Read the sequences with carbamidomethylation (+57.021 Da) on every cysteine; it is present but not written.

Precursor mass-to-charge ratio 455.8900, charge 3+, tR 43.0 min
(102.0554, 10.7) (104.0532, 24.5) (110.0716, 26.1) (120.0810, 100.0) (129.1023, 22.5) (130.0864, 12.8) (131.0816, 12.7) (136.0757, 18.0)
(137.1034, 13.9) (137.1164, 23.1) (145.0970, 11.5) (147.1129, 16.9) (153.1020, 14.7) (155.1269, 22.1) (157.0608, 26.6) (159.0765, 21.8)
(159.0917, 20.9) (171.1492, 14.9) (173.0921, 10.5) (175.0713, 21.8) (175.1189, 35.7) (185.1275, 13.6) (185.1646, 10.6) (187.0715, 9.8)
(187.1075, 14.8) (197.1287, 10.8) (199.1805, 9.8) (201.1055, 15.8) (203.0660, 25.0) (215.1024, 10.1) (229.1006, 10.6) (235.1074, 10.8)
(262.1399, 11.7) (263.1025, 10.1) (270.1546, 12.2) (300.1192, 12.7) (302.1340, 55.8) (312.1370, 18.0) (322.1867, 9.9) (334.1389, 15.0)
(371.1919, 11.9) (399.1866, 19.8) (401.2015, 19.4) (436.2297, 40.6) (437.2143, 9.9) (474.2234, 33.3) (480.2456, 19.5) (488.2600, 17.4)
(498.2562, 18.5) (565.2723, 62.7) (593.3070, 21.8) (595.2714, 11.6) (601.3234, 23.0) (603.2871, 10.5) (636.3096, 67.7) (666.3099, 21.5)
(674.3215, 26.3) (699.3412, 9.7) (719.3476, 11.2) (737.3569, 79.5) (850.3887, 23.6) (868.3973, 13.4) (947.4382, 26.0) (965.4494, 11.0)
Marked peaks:
120.0810	imm F
737.3569	y6
636.3096	y5
565.2723	y4
302.1340	b3
436.2297	y3
175.1189	y1
474.2234	y8-H2O^2+
947.4382	y8-H2O
203.0660	b2
104.0532	imm M
850.3887	y7-H2O
175.0713	a2
480.2456	b5-H2O
401.2015	b4
498.2562	b5
201.1055	PM-CO internal
187.1075	DV-CO internal
868.3973	y7
145.0970	TA-CO internal
719.3476	y6-H2O
965.4494	y8
197.1287	VP internal
102.0554	imm E
229.1006	PM internal
173.0921	TA internal
215.1024	DV internal
322.1867	y2
First choice: SDVVPMTAENFR
ID confidence: good, 90%
Modifications: none
Chemical formula: C58H92N16O20S
Precursor error: +6.4 ppm
Cleavages seen: 10 of 11
Protein's organism: Homo sapiens
Order not fixed by the main ion series: S1-D2

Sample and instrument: The sample was taken from Homo sapiens. Sample details: strain: HEK293; material: cells; extract: total proteome; method: SILAC labelling; fraction: 04. The digestion used trypsin. The data were collected using HCD fragmentation.